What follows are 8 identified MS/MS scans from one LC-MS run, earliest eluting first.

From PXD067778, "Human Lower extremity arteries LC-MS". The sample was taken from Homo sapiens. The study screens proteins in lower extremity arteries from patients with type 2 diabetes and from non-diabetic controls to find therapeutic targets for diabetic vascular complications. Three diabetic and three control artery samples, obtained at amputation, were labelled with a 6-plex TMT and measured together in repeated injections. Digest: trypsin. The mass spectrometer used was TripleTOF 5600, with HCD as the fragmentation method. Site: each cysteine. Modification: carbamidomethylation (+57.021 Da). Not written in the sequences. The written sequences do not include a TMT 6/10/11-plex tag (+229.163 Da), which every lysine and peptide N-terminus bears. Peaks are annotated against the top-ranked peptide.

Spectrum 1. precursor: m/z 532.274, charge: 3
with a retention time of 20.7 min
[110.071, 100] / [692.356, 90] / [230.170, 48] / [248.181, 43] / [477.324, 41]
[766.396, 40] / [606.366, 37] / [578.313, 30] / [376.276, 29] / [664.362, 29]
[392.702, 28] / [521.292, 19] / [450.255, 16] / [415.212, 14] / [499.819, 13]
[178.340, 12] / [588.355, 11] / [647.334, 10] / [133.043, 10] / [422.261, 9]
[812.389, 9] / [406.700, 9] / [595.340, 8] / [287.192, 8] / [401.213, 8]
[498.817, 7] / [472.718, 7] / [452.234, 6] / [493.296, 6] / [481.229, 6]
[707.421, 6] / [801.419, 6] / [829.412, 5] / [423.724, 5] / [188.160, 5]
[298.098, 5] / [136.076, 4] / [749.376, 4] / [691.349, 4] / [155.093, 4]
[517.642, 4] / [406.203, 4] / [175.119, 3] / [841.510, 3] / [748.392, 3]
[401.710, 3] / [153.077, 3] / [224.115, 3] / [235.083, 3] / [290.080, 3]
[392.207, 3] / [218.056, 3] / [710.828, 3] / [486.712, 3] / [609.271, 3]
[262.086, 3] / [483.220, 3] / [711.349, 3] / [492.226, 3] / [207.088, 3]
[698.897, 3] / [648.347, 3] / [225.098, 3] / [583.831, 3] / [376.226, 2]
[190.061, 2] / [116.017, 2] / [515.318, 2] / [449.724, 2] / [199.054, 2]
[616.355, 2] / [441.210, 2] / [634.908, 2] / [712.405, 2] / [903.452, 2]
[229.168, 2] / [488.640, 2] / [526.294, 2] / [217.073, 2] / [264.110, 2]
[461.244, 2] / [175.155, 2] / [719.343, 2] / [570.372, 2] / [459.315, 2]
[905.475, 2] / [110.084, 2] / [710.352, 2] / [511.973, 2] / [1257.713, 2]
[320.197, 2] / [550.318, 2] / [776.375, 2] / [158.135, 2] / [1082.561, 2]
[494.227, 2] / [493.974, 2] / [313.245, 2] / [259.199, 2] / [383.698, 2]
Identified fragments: {"y1": 376.276, "y2": 477.324, "y3": 606.366, "y4": 766.396, "y4(2+)": 383.698, "y5": 903.452, "y5(2+)": 452.234, "b1": 287.192, "b2": 450.255, "b3": 521.292, "b4": 578.313, "b5": 692.356, "b6": 829.412, "b6(2+)": 415.212, "y2-18": 459.315, "y3-18": 588.355, "y4-18": 748.392, "y4-17": 749.376, "b6-17": 812.389, "b6-18(2+)": 406.203, "b6-17(2+)": 406.700, "b7-17(2+)": 486.712, "a1": 259.199, "a2": 422.261, "a3": 493.296, "a4": 550.318, "a5": 664.362, "a6": 801.419, "int(CE-28)": 262.086, "int(CE)": 290.080, "int(HC)": 298.098, "imm H": 110.071, "imm C(cam)": 133.043, "imm Y": 136.076, "whole tag": 230.170}
Rank 1: GYAGNHCETK 99%

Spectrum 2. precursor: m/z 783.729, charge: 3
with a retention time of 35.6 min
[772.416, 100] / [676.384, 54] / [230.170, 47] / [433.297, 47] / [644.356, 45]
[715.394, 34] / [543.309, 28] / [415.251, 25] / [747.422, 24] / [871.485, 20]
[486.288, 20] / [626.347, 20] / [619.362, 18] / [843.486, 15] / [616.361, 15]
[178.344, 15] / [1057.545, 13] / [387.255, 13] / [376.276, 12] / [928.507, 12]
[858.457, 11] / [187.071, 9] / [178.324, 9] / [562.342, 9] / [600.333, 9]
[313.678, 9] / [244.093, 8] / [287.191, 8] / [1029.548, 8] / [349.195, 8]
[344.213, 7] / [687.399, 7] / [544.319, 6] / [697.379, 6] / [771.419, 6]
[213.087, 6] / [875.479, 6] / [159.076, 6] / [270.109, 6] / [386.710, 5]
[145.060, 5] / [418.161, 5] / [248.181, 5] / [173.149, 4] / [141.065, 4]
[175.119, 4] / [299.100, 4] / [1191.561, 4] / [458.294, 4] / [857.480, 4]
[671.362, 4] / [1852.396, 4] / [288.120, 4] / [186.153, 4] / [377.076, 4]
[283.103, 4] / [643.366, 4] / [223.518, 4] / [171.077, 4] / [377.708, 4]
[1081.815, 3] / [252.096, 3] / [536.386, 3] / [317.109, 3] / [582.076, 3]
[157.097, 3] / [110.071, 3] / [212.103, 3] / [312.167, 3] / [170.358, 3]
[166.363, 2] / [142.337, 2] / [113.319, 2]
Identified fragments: {"y1": 376.276, "y2": 433.297, "y3": 562.342, "y4": 619.362, "y5": 676.384, "y6": 747.422, "y7": 875.479, "b1": 287.191, "b2": 344.213, "b3": 415.251, "b4": 486.288, "b5": 543.309, "b6": 644.356, "b7": 715.394, "b8": 772.416, "b9": 871.485, "b10": 928.507, "b11": 1057.545, "y7-17": 858.457, "b6-18": 626.347, "b7-18": 697.379, "a3": 387.255, "a4": 458.294, "a6": 616.361, "a7": 687.399, "a9": 843.486, "a11": 1029.548, "int(GT-18)": 141.065, "int(GS)": 145.060, "int(GV)": 157.097, "int(GT)": 159.076, "int(GE)": 187.071, "int(DQ)": 244.093, "int(GET-18)": 270.109, "int(GET)": 288.120, "int(GSGD)": 317.109, "whole tag": 230.170}
Rank 1: GGAAGTAGVGETGSGDQAGGEGK 99%

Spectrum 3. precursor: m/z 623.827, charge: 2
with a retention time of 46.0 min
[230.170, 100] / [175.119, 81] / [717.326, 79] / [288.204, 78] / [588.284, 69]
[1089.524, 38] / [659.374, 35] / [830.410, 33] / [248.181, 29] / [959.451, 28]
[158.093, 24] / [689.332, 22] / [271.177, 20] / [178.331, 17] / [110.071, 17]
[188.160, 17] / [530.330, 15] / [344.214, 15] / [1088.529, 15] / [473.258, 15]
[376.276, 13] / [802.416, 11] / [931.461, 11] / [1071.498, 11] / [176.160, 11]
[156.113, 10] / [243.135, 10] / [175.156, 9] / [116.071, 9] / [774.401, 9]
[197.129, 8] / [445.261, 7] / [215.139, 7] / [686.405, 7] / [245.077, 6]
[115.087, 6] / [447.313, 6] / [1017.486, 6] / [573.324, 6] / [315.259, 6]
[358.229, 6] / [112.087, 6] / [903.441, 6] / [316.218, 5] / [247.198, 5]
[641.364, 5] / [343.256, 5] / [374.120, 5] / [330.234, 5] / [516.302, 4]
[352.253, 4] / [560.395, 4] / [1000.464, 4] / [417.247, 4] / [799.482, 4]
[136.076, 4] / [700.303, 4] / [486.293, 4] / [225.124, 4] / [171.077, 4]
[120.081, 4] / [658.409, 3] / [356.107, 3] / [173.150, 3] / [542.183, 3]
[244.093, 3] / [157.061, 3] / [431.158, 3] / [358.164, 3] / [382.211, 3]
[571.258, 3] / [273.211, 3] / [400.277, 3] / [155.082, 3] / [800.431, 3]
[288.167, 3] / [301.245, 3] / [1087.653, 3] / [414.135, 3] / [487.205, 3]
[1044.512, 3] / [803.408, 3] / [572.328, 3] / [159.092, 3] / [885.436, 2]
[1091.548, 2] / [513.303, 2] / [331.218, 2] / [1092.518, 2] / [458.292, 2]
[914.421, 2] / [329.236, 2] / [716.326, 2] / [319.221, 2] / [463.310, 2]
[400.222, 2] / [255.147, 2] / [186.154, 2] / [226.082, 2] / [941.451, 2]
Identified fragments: {"y1": 175.119, "y2": 288.204, "y3": 417.247, "y4": 530.330, "y5": 659.374, "y6": 774.401, "y7": 903.441, "b1": 344.214, "b2": 473.258, "b3": 588.284, "b4": 717.326, "b5": 830.410, "b6": 959.451, "y1-17": 158.093, "y2-17": 271.177, "y3-17": 400.222, "y4-17": 513.303, "y5-18": 641.364, "y7-18": 885.436, "b3-17": 571.258, "b4-17": 700.303, "b6-18": 941.451, "a1": 316.218, "a2": 445.261, "a4": 689.332, "a5": 802.416, "a6": 931.461, "int(EL-28)": 215.139, "int(EL-18)": 225.124, "int(EL)": 243.135, "int(ED)": 245.077, "int(EDE-18)": 356.107, "int(DEL)": 358.164, "int(EDE)": 374.120, "int(EDEL)": 487.205, "imm R-17": 112.087, "whole tag": 230.170}
Rank 1: NEDELELR 99%

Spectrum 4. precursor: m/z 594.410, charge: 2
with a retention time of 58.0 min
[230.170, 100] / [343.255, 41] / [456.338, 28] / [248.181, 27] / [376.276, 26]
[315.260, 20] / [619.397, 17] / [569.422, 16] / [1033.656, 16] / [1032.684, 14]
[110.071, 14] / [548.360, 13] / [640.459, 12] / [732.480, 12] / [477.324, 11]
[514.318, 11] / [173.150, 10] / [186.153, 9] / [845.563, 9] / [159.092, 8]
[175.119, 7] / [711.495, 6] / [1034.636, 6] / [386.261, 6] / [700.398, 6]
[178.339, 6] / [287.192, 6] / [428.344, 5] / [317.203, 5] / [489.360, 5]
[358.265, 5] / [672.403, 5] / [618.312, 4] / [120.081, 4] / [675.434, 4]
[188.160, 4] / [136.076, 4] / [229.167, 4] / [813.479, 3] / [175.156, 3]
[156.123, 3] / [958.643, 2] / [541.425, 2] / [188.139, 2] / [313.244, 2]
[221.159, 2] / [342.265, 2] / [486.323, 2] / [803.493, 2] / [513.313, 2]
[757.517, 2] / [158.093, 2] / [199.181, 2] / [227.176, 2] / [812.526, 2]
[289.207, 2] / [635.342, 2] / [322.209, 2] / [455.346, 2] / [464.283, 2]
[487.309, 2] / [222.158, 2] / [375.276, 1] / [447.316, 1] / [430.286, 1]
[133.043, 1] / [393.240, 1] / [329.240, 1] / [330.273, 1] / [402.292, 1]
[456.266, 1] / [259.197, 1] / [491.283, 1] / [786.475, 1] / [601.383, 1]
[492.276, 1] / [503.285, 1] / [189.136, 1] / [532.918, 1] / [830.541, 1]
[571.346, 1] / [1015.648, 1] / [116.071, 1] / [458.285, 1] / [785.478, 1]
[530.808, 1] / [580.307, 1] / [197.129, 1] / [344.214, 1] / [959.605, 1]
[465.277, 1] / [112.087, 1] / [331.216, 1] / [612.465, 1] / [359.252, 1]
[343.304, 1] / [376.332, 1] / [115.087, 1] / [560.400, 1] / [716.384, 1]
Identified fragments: {"y1": 376.276, "y2": 477.324, "y3": 548.360, "y4": 619.397, "y5": 732.480, "y6": 845.563, "b1": 343.255, "b2": 456.338, "b3": 569.422, "b4": 640.459, "b5": 711.495, "y1-18": 358.265, "y1-17": 359.252, "y4-18": 601.383, "a1": 315.260, "a2": 428.344, "a3": 541.425, "a4": 612.465, "whole tag": 230.170}
Rank 1: LIIAATK 99%

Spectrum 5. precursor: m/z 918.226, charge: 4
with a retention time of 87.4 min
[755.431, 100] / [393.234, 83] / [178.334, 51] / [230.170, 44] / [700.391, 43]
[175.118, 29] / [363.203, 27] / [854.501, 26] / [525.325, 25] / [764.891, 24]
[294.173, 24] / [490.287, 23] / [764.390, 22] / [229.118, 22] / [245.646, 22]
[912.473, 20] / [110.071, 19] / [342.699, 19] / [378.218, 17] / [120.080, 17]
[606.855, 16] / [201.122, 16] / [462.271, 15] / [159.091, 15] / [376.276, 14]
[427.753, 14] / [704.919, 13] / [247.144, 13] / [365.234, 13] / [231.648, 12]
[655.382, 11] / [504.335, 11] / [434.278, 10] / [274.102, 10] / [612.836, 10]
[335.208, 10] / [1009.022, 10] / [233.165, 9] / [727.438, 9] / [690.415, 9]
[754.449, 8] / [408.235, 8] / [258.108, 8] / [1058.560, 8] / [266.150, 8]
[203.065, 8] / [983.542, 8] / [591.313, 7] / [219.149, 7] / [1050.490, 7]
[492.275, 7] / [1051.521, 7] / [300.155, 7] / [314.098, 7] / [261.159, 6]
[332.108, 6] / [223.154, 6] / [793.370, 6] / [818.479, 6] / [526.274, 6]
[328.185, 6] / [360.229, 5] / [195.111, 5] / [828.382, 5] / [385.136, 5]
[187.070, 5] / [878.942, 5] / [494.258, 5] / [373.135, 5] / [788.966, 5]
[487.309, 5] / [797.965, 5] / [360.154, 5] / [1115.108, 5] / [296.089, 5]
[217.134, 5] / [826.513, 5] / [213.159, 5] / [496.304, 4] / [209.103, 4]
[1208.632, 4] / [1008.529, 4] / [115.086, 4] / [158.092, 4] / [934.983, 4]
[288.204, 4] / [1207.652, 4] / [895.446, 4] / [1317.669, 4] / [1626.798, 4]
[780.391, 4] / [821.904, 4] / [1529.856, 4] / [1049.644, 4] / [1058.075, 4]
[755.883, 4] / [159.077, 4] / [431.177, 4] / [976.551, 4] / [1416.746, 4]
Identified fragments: {"y1": 175.118, "y2": 288.204, "y4": 496.304, "y6": 700.391, "y8": 912.473, "y11(2+)": 612.836, "y14(2+)": 764.390, "y15(2+)": 821.904, "y17(2+)": 934.983, "y18(2+)": 1008.529, "b1": 393.234, "b2": 490.287, "b5": 755.431, "b6": 854.501, "b7": 983.542, "y1-17": 158.092, "y3-17": 408.235, "y8-17": 895.446, "y9-17(2+)": 526.274, "y14-17(2+)": 755.883, "a5": 727.438, "int(DAA)": 258.108, "int(PPA)": 266.150, "int(SDA)": 274.102, "int(AVE)": 300.155, "int(ESD-18)": 314.098, "int(ESD)": 332.108, "int(IVF)": 360.229, "int(PPPA)": 363.203, "int(DAAD)": 373.135, "int(VESD)": 431.177, "int(PPPAV)": 462.271, "int(PPPAVE)": 591.313, "imm H": 110.071, "imm F": 120.080, "whole tag": 230.170, "y14(2+) M+1": 764.891, "y18(2+) M+1": 1009.022}
Rank 1: YPPPAVESDAADIVFLIDSSEGVRPDGFAHIR 90%

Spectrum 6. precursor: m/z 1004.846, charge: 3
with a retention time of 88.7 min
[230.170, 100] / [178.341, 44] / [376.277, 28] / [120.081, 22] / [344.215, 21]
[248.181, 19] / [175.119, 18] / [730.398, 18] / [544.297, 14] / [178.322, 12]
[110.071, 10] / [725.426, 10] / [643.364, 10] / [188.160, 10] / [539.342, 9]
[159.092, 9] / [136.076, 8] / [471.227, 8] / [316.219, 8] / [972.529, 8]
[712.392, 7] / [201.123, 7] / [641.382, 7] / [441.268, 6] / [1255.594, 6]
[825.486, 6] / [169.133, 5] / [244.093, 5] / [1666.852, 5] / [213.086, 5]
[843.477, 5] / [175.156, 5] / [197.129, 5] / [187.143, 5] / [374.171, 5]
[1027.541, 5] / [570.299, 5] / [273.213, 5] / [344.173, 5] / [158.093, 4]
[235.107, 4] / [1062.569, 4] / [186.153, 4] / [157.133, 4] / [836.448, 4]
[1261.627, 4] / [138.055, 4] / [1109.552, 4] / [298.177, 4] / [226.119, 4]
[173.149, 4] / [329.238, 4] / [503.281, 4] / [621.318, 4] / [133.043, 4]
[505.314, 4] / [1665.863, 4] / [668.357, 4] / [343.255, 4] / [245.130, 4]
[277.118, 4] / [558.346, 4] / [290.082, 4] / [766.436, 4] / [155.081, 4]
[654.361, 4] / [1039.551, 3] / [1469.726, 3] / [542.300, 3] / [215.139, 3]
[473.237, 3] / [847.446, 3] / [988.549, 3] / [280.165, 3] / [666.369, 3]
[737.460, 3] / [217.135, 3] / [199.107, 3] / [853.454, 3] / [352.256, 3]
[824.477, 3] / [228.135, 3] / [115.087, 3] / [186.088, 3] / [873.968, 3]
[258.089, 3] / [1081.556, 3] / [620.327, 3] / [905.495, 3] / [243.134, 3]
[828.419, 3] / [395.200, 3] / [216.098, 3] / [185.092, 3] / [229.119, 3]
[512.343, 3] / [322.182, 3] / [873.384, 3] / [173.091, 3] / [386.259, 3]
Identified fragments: {"y1": 376.277, "y2": 539.342, "y3": 725.426, "b1": 344.215, "b3": 544.297, "b4": 643.364, "b5": 730.398, "b6": 843.477, "b7": 972.529, "b5-18": 712.392, "a1": 316.219, "int(PFE)": 374.171, "int(PPFE)": 471.227, "int(PPFEV)": 570.299, "imm F": 120.081, "imm C(cam)": 133.043, "imm Y": 136.076, "imm W": 159.092, "whole tag": 230.170}
Rank 1: NAEVSLECELSGTPPFEVVWYK 90%

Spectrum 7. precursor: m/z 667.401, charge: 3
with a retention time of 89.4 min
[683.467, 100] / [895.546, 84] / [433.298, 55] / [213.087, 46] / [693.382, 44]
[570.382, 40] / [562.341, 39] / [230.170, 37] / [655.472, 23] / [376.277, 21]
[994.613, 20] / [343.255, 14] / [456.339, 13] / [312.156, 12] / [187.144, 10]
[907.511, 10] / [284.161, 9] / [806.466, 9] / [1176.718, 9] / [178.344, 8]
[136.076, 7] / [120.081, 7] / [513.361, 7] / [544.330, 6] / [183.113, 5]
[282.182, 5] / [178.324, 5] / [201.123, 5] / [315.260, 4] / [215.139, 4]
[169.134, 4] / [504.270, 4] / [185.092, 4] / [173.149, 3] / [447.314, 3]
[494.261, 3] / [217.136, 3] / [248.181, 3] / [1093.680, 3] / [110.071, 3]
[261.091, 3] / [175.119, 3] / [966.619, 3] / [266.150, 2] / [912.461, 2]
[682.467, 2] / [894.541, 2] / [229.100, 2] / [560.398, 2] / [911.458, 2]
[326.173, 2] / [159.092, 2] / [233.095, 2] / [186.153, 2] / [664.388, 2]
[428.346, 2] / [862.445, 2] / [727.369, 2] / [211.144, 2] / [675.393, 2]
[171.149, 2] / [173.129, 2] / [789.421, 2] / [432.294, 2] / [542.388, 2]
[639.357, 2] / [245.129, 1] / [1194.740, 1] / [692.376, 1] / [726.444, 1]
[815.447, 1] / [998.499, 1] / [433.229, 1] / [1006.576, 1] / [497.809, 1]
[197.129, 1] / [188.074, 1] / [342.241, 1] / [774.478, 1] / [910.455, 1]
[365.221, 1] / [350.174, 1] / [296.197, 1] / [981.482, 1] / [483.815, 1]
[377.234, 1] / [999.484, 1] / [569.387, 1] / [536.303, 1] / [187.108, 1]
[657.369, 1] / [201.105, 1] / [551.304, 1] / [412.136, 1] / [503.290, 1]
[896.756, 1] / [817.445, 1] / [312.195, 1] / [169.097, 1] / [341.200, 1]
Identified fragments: {"y1": 376.277, "y2": 433.298, "y3": 562.341, "y4": 693.382, "y5": 806.466, "y6": 907.511, "y7": 1006.576, "b1": 343.255, "b2": 456.339, "b3": 513.361, "b4": 570.382, "b5": 683.467, "b7": 895.546, "b8": 994.613, "b9": 1093.680, "b10": 1194.740, "y3-18": 544.330, "b10-18": 1176.718, "a1": 315.260, "a2": 428.346, "a4": 542.388, "a5": 655.472, "a8": 966.619, "int(VT-28)": 173.129, "int(VT-18)": 183.113, "int(PD-28)": 185.092, "int(TI-28)": 187.144, "int(TI-18)": 197.129, "int(VT)": 201.123, "int(LP)": 211.144, "int(PD)": 213.087, "int(TI)": 215.139, "int(ME-28)": 233.095, "int(ME)": 261.091, "int(PDV)": 312.156, "int(LPD)": 326.173, "whole tag": 230.170}
Rank 1: LIGGLPDVVTIMEGK 99%
Likely co-fragmented peptide: FSSLMDSIPMVLAK (3+), giving y2 447.314, b3 551.304, y3 560.398, b4 664.388, b6 910.455

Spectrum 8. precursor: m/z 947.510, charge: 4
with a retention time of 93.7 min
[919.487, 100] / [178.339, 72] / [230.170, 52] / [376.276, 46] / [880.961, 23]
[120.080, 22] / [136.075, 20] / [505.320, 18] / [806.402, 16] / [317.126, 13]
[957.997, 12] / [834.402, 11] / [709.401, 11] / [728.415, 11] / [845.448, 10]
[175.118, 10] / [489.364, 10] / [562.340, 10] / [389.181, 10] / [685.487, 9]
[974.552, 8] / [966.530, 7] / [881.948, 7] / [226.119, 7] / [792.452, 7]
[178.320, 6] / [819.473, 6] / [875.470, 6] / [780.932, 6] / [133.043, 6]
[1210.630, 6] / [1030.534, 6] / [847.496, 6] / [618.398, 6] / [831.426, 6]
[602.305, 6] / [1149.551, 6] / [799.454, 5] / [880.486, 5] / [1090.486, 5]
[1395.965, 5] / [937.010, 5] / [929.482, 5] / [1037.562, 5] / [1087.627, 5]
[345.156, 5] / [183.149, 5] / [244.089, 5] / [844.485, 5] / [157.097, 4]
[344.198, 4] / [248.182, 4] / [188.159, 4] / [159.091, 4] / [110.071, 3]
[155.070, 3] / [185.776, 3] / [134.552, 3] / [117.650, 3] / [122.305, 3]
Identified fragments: {"y1": 376.276, "y2": 505.320, "y3": 562.340, "y4": 709.401, "y14(2+)": 937.010, "b3": 602.305, "b7": 1090.486, "b9(2+)": 780.932, "b10(2+)": 845.448, "b11(2+)": 880.961, "b12(2+)": 929.482, "b13(2+)": 957.997, "y7-17": 1037.562, "int(APG)": 226.119, "imm F": 120.080, "whole tag": 230.170}
Rank 1: NEEIDEMIKEAPGPINFTVFLTMFGEK 90%